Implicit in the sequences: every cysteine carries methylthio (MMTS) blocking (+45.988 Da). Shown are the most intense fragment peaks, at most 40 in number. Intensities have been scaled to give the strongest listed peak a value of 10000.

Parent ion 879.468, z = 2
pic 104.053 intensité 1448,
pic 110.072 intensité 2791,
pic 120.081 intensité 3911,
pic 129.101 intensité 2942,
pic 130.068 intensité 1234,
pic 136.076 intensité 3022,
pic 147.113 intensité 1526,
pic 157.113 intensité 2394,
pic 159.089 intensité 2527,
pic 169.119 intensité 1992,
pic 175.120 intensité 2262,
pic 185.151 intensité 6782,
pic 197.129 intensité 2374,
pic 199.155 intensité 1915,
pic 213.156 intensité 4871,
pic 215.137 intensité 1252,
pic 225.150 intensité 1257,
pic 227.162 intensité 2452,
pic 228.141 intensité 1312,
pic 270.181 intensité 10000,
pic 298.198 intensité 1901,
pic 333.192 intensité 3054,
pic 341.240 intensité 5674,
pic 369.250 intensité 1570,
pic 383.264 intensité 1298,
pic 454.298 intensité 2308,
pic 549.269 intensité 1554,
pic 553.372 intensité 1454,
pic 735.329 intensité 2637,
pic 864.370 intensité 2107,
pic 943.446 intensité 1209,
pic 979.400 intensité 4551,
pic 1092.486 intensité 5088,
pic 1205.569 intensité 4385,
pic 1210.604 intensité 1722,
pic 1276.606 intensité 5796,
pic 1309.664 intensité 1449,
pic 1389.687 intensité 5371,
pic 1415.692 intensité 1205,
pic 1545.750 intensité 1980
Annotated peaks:
mz,ion
129.101,y_1-H2O
147.113,y_1
159.089,W immonium
270.181,b_3
333.192,y_2
369.250,b_4
383.264,internal LGVL
549.269,y_4
553.372,b_6
735.329,y_6
864.370,y_7
979.400,y_8
1092.486,y_9
1205.569,y_10
1276.606,y_11
1389.687,y_12
Candidate: VLGVLALLDEGETDWK
Confidence in the match: 0.99
Other candidates: none
Modified residues: none; Bonds covered: 11 of 15; Source protein: inorganic diphosphatase (PPA2, A0A8V0XKR9); Protein positions: 193-208

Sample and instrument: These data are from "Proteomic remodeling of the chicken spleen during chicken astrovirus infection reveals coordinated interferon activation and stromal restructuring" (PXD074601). Sampled organism(s): Gallus gallus. The sample: strain: specific-pathogen-free White Leghorn; material: spleen; time: 4 days post-infection. The protease here was trypsin. Mass spectrometer used: Q Exactive.